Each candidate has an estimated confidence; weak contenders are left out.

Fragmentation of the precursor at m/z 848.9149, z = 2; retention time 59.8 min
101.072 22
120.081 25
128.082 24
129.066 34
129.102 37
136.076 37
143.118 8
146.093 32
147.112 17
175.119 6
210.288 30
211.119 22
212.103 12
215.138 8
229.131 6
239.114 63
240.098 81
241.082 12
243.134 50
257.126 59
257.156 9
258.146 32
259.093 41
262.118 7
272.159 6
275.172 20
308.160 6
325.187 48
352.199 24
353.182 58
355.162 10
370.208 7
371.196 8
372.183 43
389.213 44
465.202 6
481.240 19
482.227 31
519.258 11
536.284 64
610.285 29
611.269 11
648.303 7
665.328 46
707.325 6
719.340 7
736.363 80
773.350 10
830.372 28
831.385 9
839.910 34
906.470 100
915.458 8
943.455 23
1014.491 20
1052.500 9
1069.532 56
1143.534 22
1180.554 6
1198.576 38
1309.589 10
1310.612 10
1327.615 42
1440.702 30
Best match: QQIEEYGIAEFNQK (prob. 99%)
Modified residues: none
Chemical formula: C75H113N19O26
Calculated mass: 1695.8104 Da
Precursor error: +2.8 ppm
Cleavages seen: 11 of 13
Protein match: Isoleucine--tRNA ligase (ileS, Q182V2)
Location: 107-120
Species: Clostridioides difficile
Observed mass: 1695.815 Da
Residues the ladder does not order: G7-I8
Peak identities: a1 = 101.072 | imm F = 120.081 | y1-H2O = 129.102 | imm Y = 136.076 | y1 = 147.112 | int IE-CO = 215.138 | a2 = 229.131 | b2-H2O = 239.114 | b2-NH3 = 240.098 | int EE-H2O = 241.082 | int IE = 243.134 | b2 = 257.126 | y2-NH3 = 258.146 | int EE = 259.093 | int FN = 262.118 | y2 = 275.172 | b3-H2O = 352.199 | b3-NH3 = 353.182 | b3 = 370.208 | int QIE = 371.196 | y3 = 389.213 | b4-H2O = 481.240 | b4-NH3 = 482.227 | y4-NH3 = 519.258 | y4 = 536.284 | b5-H2O = 610.285 | b5-NH3 = 611.269 | y5-NH3 = 648.303 | y5 = 665.328 | y6-NH3 = 719.340 | y6 = 736.363 | b6-H2O = 773.350 | b7-H2O = 830.372 | parent-H2O²⁺ = 839.910 | y8 = 906.470 | b8-H2O = 943.455 | b9-H2O = 1014.491 | y9-NH3 = 1052.500 | y9 = 1069.532 | b10-H2O = 1143.534 | y10-H2O = 1180.554 | y10 = 1198.576 | y11 = 1327.615 | y12 = 1440.702

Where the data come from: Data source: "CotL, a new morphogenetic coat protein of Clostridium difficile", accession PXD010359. The material is from Clostridioides difficile 630. Sample details: strain: 630; material: spores; extract: total spore proteins, urea 8 M. Digestion of the proteins employed trypsin. Tandem mass spectra were obtained on Q Exactive HF by means of HCD fragmentation.